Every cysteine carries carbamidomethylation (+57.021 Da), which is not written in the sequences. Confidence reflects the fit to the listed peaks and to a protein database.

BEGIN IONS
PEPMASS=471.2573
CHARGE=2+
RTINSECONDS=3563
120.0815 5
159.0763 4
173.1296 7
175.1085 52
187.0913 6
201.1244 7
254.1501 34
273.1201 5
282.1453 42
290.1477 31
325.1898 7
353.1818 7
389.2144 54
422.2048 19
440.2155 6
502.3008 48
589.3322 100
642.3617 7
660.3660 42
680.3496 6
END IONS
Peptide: (-17.03)-QGLASLVDR - 0.99
Modifications: cyclisation to pyroglutamate on the N-terminus; Molecular formula: C40H68N12O14; Explained intensity: 86%; Backbone bonds with an ion: 5 of 8; Source protein: Acetylornithine aminotransferase (argD, Q57F57); Taxon: Brucella abortus; Precursor neutral mass: 940.500 Da; Order taken from the database: Q1-L3, D8-R9
Identified fragments:
159.0763  internal AS
173.1296  internal SL-CO
201.1244  internal SL
254.1501  a3
273.1201  y2-NH3
282.1453  b3
290.1477  y2
325.1898  a4
353.1818  b4
389.2144  y3
422.2048  b5-H2O
440.2155  b5
502.3008  y4
589.3322  y5
642.3617  y6-H2O
660.3660  y6

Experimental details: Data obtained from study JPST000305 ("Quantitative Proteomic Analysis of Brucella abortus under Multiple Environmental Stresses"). The sample originates from Brucella abortus. Digestion: trypsin. Spectra were acquired on Q Exactive.